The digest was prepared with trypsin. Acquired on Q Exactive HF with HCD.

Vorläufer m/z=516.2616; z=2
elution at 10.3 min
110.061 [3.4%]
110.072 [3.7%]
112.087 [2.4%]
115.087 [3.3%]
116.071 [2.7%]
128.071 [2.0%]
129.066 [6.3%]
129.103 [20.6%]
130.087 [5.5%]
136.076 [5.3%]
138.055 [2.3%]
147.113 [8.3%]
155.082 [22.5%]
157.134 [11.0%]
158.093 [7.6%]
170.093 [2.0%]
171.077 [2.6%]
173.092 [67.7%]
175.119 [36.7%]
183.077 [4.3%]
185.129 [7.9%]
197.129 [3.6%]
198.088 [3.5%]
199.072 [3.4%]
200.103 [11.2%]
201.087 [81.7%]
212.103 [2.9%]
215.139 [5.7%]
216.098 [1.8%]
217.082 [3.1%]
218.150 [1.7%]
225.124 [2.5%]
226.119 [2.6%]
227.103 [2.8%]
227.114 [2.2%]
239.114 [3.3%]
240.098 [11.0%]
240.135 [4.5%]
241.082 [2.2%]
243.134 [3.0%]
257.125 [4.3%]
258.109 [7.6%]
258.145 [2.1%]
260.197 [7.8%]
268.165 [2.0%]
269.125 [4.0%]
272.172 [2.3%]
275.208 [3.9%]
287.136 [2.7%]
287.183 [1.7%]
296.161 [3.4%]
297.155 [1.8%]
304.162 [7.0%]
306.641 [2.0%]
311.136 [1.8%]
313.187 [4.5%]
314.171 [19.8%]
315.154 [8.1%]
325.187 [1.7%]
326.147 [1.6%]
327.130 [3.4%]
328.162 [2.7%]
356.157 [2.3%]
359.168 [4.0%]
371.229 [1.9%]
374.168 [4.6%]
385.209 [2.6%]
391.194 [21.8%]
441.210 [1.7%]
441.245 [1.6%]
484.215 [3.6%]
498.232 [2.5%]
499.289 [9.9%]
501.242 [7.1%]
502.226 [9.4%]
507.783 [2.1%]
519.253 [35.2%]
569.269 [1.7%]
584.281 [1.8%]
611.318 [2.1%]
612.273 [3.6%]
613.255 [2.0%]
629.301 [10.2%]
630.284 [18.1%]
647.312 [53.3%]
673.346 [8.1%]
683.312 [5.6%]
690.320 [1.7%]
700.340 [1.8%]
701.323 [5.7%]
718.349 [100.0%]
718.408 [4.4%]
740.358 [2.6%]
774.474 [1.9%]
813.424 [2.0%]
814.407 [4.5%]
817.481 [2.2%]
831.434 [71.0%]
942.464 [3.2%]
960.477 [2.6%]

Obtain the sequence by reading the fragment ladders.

With m/z 516.2616 and charge 2+, the precursor has a neutral mass of 1030.509 Da.

y series, read from the C-terminus, starting from water plus a proton (19.018):
y1 175.119: +156.101 = R
y2 304.162: +129.043 = E
y3 391.194: +87.032 = S
y4 519.253: +128.059 = Q
y5 647.312: +128.059 = Q
y6 718.349: +71.037 = A
y7 831.434: +113.085 = L/I
y8 960.477: +129.043 = E
The whole peptide (MH+) lies 71.04 above the last y ion, matching A

b series, read from the N-terminus, starting from a proton (1.007):
b2 201.087: +200.080 = a mass that would fit A + E
b3 314.171: +113.084 = L/I
b4 385.209: +71.038 = A

Matched to AELAQQSER, 1030.504 Da calc. The ladders do not distinguish L from I.

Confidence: 99%
Fragment assignments: 718.349 y6+; 201.087 b2+; 831.434 y7+; 173.092 a2+; 647.312 y5+; 175.119 y1+; 519.253 y4+; 391.194 y3+; 314.171 b3+; 630.284 y5-NH3+; 200.103 internal AQ; 157.134 internal LA-CO; 629.301 y5-H2O+; 502.226 y4-NH3+; 315.154 y5-H2O++; 185.129 internal LA; 158.093 y1-NH3+; 501.242 y4-H2O+; 304.162 y2+; 701.323 y6-NH3+; 215.139 internal EL-CO; 374.168 y3-NH3+; 814.407 y7-NH3+; 313.187 internal LAQ; 183.077 b2-H2O+; 257.125 internal QQ; 198.088 internal QS-H2O; 199.072 internal SE-H2O; 296.161 b3-H2O+; 942.464 y8-H2O+; 217.082 internal SE; 243.134 internal EL; 287.136 y2-NH3+; 328.162 internal AQQ; 385.209 b4+; 960.477 y8+; 225.124 internal EL-H2O; 112.087 imm. R-NH3; 813.424 y7-H2O+; 700.340 y6-H2O+; 216.098 internal QS; 441.245 internal LAQQ